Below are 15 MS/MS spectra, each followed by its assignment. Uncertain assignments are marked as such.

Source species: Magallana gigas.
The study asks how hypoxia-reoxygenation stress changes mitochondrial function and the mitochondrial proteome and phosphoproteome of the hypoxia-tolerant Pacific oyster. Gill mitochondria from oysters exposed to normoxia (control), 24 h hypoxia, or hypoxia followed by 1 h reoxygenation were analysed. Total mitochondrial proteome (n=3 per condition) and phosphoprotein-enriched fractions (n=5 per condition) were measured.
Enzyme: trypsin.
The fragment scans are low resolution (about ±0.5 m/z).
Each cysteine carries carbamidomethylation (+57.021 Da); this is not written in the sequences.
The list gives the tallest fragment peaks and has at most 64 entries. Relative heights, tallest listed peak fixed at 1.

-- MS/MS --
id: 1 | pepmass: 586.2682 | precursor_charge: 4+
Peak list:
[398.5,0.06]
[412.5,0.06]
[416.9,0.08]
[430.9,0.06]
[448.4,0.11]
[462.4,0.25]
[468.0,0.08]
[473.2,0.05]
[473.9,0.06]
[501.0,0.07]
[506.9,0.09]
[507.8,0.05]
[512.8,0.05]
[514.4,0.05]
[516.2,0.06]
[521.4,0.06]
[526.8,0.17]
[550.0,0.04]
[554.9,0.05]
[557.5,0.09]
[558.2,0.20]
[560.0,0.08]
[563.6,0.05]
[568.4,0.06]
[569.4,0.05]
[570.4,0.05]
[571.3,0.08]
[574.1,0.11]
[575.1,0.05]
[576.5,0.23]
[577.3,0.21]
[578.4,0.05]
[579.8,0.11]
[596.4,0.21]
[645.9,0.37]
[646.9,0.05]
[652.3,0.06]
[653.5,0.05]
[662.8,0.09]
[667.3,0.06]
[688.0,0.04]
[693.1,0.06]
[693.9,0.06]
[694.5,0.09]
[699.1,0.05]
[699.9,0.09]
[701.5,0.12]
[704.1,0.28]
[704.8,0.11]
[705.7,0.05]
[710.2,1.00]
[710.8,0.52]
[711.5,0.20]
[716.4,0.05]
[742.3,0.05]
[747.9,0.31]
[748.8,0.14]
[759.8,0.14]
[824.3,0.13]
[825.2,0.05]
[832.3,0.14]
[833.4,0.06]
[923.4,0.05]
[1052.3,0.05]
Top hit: DFNHYFVEVCKPGEGETWK (98%)
Peak annotations: y9^2+ (516.2); y10^2+ (596.4); y11^2+ (645.9); y12^2+ (710.2); b6 (824.3); b7 (923.4); b7^2+ (462.4); b8 (1052.3); b8^2+ (526.8); b9^2+ (576.5); y12-H2O^2+ (701.5); b11-H2O^2+ (711.5); y13^2+ or b12-H2O^2+ (759.8); b6 M+1 (825.2)

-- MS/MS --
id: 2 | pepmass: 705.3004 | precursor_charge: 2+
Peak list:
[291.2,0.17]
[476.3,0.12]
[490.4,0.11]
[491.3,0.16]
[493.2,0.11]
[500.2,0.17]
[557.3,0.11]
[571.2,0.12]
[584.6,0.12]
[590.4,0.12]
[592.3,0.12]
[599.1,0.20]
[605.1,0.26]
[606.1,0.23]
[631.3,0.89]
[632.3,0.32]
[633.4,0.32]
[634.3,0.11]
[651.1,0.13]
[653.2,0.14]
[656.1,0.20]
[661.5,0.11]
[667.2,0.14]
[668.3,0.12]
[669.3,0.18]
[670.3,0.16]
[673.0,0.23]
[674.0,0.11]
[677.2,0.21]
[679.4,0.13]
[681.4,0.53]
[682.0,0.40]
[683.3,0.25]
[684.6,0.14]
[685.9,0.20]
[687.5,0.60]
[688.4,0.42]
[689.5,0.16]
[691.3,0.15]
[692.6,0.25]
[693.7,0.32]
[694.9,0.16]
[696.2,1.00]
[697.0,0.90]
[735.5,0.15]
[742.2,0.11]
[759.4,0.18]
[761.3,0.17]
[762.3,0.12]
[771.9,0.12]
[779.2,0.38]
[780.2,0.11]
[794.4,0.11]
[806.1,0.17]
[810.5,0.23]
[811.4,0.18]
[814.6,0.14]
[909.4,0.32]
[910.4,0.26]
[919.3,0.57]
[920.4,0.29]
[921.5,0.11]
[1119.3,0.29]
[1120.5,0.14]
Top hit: SGSCVCQPGWSGK (99%)
Protein match: Deleted in malignant brain tumors 1 protein (A0A8W8NNA0)
Peak annotations: y3 (291.2); y6 (631.3); y7 (759.4); y8 (919.3); y11^2+ (633.4); b5 (491.3); b6 (651.1); b7 (779.2); b10 (1119.3); b7-H2O (761.3); parent-H2O^2+ (696.2); y6 M+1 (632.3); b7 M+1 (780.2); y8 M+1 (920.4); b10 M+1 (1120.5)

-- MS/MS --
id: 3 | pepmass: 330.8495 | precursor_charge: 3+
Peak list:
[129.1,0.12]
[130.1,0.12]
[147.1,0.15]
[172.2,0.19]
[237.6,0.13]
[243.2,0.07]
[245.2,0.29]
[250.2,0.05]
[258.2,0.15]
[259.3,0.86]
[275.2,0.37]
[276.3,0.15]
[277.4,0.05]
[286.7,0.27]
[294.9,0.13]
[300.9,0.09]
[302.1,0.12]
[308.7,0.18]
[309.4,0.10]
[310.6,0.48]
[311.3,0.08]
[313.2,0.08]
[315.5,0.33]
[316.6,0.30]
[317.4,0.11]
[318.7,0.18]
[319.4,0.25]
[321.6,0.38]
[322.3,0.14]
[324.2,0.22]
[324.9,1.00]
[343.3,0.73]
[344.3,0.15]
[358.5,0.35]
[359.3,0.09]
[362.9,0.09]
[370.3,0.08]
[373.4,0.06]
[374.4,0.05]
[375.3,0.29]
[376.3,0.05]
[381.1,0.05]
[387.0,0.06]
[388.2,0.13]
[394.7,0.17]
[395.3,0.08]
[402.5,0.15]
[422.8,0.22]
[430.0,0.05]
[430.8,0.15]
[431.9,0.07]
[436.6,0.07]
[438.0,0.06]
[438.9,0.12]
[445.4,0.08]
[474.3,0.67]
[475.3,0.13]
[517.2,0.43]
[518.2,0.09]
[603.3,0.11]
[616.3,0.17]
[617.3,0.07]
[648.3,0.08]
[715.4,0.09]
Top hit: HHIEVVEK (99%)
Protein match: Mitochondrial pyruvate carrier (A0A8W8JL13)
Peak annotations: y1 (147.1); y3 (375.3); y4 (474.3); y4^2+ (237.6); y5 (603.3); y5^2+ (302.1); b2 (275.2); b3 (388.2); b4 (517.2); b4^2+ (259.3); b5 (616.3); b5^2+ (308.7); b6 (715.4); b7^2+ (422.8); b3-H2O (370.3); b4-H2O^2+ (250.2); b6^2+ or y6^2+ (358.5); parent-H2O^3+ (324.9); y3 M+1 (376.3); y4 M+1 (475.3); b4 M+1 (518.2); b5 M+1 (617.3)

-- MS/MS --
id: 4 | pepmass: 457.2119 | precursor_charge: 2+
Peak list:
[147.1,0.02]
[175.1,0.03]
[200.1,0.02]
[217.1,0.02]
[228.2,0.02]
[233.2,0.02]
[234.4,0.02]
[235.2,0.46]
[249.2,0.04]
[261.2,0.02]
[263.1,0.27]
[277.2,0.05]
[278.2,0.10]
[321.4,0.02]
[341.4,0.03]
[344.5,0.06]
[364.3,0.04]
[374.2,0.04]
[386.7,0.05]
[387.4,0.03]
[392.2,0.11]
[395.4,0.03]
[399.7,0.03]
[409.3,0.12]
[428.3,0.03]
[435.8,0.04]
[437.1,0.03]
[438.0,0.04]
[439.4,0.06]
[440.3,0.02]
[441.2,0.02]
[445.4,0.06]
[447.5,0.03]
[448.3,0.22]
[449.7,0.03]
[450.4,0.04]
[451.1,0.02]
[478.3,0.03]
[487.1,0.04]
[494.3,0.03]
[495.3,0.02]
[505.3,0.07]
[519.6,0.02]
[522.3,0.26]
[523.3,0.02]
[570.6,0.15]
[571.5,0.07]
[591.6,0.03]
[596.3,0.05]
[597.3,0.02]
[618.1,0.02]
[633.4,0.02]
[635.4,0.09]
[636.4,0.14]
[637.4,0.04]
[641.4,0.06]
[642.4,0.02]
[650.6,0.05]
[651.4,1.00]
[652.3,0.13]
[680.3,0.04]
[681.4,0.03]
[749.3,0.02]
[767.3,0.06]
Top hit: DFEIMMK (99%)
Peak annotations: y1 (147.1); y2 (278.2); y3 (409.3); y4 (522.3); y5 (651.4); b2 (263.1); b3 (392.2); b5 (636.4); b6 (767.3); y5-H2O (633.4); b3-H2O (374.2); a2 (235.2); parent-H2O^2+ (448.3); y4 M+1 (523.3); b5 M+1 (637.4); y5 M+1 (652.3)

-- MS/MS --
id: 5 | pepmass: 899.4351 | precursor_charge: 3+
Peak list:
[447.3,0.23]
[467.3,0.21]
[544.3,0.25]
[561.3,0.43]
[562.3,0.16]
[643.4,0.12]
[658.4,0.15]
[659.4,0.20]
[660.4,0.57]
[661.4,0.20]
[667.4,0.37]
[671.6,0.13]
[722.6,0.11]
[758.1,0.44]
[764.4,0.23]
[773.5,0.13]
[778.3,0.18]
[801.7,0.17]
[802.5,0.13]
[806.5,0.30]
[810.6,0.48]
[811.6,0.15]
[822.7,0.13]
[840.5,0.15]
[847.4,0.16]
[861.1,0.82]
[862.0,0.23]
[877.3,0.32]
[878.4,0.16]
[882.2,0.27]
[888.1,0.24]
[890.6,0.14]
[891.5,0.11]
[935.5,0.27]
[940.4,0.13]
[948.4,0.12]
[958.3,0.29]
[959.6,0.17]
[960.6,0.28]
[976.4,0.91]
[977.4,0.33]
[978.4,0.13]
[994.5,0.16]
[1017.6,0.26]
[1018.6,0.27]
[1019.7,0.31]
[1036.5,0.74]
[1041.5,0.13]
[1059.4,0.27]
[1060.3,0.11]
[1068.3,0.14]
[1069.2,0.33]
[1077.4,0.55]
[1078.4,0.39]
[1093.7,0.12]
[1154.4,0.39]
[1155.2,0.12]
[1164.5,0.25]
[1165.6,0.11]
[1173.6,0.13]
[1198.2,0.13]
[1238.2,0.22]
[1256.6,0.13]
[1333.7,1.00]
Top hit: SSSGGGESEVVTPSVTAFDEIVNGSVGK (90%)
Peak annotations: y5 (447.3); y6 (561.3); y7 (660.4); y8 (773.5); y10 (1017.6); y11 (1164.5); y16^2+ (810.6); y17^2+ (861.1); b9 (778.3); b10 (877.3); b11 (976.4); b12 (1077.4); b18^2+ (840.5); b24^2+ (1154.4); y6-NH3 (544.3); b26-H2O^2+ (1238.2); a11 (948.4); b12-H2O or b22-H2O^2+ (1059.4); y21^2+ or b22^2+ (1068.3); y6 M+1 (562.3); y7 M+1 (661.4); b10 M+1 (878.4); b11 M+1 (977.4); b12 M+1 (1078.4); y11 M+1 (1165.6)

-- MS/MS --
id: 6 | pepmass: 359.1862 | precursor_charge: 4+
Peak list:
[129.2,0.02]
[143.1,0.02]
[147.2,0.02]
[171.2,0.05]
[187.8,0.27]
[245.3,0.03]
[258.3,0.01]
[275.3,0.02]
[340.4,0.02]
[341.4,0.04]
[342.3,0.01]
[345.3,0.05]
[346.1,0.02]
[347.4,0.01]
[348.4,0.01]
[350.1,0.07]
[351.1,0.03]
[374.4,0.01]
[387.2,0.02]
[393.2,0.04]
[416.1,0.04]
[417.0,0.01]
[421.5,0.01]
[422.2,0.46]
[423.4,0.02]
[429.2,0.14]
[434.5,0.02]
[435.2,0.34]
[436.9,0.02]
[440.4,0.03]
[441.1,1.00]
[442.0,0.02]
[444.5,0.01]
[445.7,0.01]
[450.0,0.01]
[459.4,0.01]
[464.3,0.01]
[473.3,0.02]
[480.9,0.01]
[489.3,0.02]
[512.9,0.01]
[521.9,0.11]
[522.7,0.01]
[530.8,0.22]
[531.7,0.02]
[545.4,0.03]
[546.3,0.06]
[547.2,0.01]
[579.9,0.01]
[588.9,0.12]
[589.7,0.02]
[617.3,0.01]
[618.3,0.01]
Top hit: LGSSERDAEDVKK (99%)
Peak annotations: y2 (275.3); y3^2+ (187.8); y4 (489.3); y4^2+ (245.3); y9^2+ (545.4); y10^2+ (588.9); y11^3+ (422.2); y12^3+ (441.1); b2 (171.2); b10^2+ (530.8); y12-H2O^3+ (435.2); b10-H2O^2+ (521.9)

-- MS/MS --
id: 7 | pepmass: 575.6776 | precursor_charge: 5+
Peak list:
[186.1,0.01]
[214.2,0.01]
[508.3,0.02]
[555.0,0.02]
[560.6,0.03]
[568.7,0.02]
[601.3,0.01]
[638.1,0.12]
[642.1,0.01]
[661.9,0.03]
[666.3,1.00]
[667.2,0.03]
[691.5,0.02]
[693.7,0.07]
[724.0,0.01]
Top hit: NVLFSHLDDNERSDIFDAMFPVHR (60%)
Peak annotations: y4 (508.3); y9^2+ (560.6); b2 (214.2); y5-NH3 (638.1)

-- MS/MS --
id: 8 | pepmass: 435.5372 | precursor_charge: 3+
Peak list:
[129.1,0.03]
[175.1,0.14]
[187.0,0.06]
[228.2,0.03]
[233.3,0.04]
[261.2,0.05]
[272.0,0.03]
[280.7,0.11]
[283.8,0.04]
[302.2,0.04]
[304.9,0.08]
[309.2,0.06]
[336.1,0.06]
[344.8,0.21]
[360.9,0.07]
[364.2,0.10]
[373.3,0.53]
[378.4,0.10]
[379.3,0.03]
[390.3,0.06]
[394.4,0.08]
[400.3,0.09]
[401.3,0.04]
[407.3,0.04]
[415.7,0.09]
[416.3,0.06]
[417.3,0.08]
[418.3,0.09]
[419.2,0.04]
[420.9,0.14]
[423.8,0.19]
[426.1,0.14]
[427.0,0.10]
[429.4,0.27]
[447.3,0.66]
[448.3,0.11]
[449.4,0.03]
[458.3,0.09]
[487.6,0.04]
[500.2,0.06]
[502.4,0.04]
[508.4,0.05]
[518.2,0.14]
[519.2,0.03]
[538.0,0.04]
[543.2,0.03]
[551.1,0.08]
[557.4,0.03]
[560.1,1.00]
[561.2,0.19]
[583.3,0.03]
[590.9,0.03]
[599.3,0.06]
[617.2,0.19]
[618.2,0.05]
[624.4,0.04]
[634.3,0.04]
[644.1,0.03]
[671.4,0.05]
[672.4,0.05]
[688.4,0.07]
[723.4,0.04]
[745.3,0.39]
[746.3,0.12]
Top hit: GEDSEVQIGENK (99%)
Peak annotations: y2 (261.2); y3 (390.3); y4 (447.3); y5^2+ (280.7); y6 (688.4); y6^2+ (344.8); y9^2+ (502.4); y11^2+ (624.4); b2 (187.0); b3 (302.2); b5 (518.2); b6 (617.2); b7 (745.3); b7^2+ (373.3); b9^2+ (458.3); b7-H2O^2+ (364.2); b8-H2O^2+ (420.9); y10^2+ or y5 (560.1); y4 M+1 (448.3); b5 M+1 (519.2); b6 M+1 (618.2); b7 M+1 (746.3)

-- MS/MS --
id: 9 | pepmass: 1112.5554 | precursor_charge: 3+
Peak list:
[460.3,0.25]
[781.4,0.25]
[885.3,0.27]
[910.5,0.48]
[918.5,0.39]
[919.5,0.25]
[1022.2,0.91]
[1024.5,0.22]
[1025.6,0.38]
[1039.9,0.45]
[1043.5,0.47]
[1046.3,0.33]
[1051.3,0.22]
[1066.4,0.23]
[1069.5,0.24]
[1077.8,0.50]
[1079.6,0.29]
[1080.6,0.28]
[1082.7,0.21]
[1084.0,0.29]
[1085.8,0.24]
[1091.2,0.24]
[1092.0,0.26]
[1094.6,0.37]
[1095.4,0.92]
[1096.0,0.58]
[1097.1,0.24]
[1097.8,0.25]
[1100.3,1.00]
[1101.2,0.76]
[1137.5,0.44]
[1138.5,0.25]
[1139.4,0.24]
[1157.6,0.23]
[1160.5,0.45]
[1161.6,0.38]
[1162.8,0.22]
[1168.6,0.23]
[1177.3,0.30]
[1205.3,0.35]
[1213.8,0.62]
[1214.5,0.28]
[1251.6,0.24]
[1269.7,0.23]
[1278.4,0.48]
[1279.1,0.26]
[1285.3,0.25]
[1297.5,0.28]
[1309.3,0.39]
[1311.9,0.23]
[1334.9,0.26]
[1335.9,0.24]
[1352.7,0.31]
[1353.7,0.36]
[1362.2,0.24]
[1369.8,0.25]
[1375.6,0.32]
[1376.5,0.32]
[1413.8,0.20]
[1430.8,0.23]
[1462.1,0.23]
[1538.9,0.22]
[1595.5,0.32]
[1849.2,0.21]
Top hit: AEPVLSALENLNTSQTEYSQNQTDLESLLK (99%)
Peak annotations: y4 (460.3); y8 (918.5); y10 (1160.5); y12 (1375.6); y15^2+ (885.3); y18^2+ (1043.5); y19^2+ (1100.3); y21^2+ (1213.8); y22^2+ (1278.4); y23^2+ (1334.9); y25^2+ (1413.8); b8 (781.4); b9 (910.5); b11 (1137.5); b12 (1251.6); b13 (1352.7); b28^2+ (1538.9); b29^2+ (1595.5); b20-H2O^2+ (1079.6); b10 or b19^2+ (1024.5); y8 M+1 (919.5); b11 M+1 (1138.5); y10 M+1 (1161.6); y12 M+1 (1376.5)

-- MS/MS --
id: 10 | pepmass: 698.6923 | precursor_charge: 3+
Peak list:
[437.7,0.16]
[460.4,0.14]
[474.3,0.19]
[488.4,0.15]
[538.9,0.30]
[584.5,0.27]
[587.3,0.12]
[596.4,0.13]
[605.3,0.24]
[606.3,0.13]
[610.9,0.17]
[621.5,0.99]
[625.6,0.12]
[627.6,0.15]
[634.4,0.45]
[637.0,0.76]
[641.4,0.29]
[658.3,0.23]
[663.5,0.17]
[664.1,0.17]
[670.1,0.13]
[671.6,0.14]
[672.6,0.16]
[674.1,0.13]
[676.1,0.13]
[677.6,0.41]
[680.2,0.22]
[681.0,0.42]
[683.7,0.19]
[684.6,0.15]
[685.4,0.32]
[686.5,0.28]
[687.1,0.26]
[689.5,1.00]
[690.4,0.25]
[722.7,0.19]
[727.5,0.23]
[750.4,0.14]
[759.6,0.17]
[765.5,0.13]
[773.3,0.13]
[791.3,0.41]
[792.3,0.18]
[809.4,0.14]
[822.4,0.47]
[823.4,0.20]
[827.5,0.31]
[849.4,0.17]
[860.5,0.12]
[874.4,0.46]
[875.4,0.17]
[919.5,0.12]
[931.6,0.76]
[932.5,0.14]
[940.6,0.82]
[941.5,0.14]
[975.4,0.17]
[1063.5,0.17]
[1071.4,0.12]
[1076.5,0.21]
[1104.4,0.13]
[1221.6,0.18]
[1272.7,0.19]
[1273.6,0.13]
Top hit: ITPDTLSVYETPSMGLLEK (90%)
Peak annotations: y8 (874.4); y9 (975.4); y9^2+ (488.4); y10 (1104.4); y11^2+ (634.4); y13^2+ (727.5); y17^2+ (940.6); b6 (641.4); b8 (827.5); b11^2+ (610.9); b8-H2O (809.4); b14-H2O^2+ or y7-H2O (759.6); y8 M+1 (875.4)

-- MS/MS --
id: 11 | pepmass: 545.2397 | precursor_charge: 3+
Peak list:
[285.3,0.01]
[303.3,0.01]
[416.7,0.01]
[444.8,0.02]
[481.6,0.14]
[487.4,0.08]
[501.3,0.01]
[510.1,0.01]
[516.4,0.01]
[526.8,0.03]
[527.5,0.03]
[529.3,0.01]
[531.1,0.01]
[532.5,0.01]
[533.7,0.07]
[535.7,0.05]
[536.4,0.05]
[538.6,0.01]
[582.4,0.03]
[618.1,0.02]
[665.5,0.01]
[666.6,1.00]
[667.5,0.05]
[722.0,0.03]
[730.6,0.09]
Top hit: SSQPASDEQREEDR (99%)
Protein match: Uncharacterized protein (CGI_10018996, K1RWS4)
Peak annotations: y9^2+ (582.4); y10^2+ (618.1); y11^2+ (666.6); y12^3+ (487.4); y7^2+ or y12-H2O^3+ (481.6); y12^2+ or b13^2+ (730.6)

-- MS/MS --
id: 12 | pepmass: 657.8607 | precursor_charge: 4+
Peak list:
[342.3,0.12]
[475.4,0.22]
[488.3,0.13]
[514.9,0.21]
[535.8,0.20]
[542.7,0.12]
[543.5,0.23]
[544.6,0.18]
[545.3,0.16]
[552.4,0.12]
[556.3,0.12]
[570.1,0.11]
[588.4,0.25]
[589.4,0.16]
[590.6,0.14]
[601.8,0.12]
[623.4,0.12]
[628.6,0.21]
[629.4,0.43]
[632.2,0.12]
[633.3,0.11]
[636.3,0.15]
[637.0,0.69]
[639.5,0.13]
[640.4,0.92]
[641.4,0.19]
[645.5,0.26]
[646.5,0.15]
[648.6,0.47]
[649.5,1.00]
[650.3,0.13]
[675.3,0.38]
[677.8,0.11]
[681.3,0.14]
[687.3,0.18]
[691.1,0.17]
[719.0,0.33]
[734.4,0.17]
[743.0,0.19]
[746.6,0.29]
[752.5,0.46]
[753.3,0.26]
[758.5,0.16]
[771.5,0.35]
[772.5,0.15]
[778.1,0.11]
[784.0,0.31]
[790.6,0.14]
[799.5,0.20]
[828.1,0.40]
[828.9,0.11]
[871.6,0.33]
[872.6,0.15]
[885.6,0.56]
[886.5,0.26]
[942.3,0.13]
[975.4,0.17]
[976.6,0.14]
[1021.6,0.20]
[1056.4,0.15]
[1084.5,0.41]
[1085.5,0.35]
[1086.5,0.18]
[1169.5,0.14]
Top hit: GAGPKPTPKPPGGGGPMGIDLSAITNIK (99%)
Protein match: B-cell linker protein (CGI_10020933, K1PH40)
Peak annotations: y4 (475.4); y5 (588.4); y7 (746.6); b12^2+ (543.5); b17^2+ (743.0); b18^2+ (771.5); b19^2+ (828.1); b20^2+ (885.6); b21^2+ (942.3); b24^3+ (719.0); b25^3+ (752.5); b11^2+ or b18^3+ (514.9)

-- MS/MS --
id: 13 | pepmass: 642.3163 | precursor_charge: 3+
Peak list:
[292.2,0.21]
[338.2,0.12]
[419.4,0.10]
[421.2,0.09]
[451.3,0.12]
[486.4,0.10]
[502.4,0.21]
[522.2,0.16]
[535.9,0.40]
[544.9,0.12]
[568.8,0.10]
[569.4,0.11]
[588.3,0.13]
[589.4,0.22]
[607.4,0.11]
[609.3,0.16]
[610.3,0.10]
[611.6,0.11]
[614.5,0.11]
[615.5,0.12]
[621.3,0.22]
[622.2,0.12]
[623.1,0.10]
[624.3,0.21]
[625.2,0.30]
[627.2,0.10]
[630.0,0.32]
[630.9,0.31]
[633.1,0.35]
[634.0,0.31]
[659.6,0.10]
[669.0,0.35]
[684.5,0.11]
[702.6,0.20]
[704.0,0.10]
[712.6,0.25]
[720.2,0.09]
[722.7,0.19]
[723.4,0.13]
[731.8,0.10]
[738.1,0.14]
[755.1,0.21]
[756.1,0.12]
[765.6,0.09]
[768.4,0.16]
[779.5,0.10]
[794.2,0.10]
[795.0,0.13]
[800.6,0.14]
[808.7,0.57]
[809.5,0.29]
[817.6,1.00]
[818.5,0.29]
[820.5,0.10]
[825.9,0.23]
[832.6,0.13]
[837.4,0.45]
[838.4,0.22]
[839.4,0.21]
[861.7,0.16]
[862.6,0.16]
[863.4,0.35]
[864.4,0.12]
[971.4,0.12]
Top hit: YQPLSPSESVNNSAIYR (99%)
Peak annotations: y2 (338.2); y3 (451.3); y4 (522.2); y5 (609.3); y6 (723.4); y7 (837.4); y12^2+ (669.0); y13^2+ (712.6); y15^2+ (817.6); b2 (292.2); b4 (502.4); b5 (589.4); b10^2+ (544.9); b13^2+ (702.6); b14^2+ (738.1); y7-NH3 (820.5); b10-H2O^2+ (535.9); y7 M+1 (838.4)

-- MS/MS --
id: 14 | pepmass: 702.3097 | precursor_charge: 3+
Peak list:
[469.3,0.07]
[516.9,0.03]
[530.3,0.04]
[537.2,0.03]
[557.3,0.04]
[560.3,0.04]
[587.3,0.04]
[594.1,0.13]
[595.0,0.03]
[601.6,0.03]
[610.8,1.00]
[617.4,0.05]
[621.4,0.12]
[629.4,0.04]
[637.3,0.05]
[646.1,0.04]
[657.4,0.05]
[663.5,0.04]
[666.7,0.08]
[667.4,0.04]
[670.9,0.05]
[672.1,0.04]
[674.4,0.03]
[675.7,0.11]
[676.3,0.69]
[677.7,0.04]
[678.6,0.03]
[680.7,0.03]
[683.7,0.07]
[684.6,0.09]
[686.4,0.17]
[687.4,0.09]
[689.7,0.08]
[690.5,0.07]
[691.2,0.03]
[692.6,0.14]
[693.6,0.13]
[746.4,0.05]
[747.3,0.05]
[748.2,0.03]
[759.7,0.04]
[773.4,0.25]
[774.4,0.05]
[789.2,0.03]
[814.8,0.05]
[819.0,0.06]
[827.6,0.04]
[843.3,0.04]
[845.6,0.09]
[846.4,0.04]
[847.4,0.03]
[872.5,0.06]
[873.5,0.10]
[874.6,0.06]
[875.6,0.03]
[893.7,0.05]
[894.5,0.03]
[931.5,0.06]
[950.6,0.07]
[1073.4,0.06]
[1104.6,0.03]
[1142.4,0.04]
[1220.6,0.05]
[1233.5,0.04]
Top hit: ISTLGDCYYCVSGCPQPK (90%)
Peak annotations: y4 (469.3); y5 (629.4); y6 (686.4); y7 (773.4); y8 (872.5); y9^2+ (516.9); y14^2+ (845.6); b6 (587.3); b9 (1073.4); b9^2+ (537.2); b10 (1233.5); y6 M+1 (687.4); y7 M+1 (774.4)

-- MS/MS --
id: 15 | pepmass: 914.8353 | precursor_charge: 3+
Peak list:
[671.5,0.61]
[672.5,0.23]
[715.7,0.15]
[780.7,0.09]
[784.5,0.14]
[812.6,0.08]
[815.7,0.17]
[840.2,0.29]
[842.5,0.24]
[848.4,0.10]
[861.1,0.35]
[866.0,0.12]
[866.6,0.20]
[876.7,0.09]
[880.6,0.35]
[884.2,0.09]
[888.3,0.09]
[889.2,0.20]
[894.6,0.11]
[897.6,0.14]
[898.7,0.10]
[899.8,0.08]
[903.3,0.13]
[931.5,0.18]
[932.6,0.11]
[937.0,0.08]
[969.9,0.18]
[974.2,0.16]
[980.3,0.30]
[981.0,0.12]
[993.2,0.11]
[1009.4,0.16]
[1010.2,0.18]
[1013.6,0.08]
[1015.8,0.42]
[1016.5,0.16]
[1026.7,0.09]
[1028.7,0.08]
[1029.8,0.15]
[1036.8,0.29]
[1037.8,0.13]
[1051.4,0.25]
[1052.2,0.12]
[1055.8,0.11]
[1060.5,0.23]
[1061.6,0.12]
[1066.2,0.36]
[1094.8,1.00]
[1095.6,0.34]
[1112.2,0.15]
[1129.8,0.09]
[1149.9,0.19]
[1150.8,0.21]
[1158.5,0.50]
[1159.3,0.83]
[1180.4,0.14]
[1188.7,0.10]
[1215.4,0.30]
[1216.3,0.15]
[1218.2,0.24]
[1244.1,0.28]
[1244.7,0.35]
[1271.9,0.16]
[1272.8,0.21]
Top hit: AELLQSAAEVTAEKLQEFIPNLLSK (99%)
Protein match: Insulin-degrading enzyme (CGI_10018507, K1R5G5)
Peak annotations: y6 (671.5); y8 (931.5); y9 (1060.5); y10 (1188.7); y12^2+ (715.7); y14^2+ (815.7); y15^2+ (866.0); y18^2+ (1015.8); y19^2+ (1051.4); y20^2+ (1094.8); y21^2+ (1158.5); y22^2+ (1215.4); y23^2+ (1271.9); b19^2+ (1036.8); y7 or b8 (784.5); y17^2+ or b18^2+ (980.3); y6 M+1 (672.5); y8 M+1 (932.6); y9 M+1 (1061.6)